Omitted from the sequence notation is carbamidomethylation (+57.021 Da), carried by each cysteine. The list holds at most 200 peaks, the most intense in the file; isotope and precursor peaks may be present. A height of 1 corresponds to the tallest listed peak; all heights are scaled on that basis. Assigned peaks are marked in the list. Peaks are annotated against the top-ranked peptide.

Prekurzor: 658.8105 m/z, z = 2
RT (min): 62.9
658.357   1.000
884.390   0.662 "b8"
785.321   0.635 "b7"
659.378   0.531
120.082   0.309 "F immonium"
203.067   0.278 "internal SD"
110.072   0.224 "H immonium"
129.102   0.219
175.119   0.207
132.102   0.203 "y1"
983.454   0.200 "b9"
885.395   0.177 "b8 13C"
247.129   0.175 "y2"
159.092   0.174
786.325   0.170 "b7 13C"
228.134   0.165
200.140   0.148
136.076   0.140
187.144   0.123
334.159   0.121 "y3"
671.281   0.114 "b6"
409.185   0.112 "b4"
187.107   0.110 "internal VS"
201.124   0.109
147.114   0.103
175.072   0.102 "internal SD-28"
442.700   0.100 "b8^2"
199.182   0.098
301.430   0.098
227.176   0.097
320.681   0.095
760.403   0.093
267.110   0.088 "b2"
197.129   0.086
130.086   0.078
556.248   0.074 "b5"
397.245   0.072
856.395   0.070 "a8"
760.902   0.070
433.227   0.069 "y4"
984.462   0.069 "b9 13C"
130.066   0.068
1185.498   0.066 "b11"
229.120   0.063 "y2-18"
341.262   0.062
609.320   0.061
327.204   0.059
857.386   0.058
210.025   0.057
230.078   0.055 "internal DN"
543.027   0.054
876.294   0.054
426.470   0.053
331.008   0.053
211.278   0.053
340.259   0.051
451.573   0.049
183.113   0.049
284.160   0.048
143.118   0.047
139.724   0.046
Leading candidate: HEAAFDNVVSDL (confidence 99%)
PTMs: none | Molecular formula: C57H85N15O21 | Share of listed intensity explained: 48% | Cleavages seen: 9 of 11 | Protein match: Receptor expression-enhancing protein (zgc:101744, B0S784) | Position in protein: 148-159 | Neutral mass: 1315.606 Da | Peptide ends: one end was not made by the enzyme | Order taken from the database: H1-E2

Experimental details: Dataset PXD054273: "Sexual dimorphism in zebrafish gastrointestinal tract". The sample analysed here came from Danio rerio. Sample conditions: material: gastrointestinal tract. Digest: trypsin. Spectra were acquired by HCD fragmentation; the instrument was Q Exactive HF.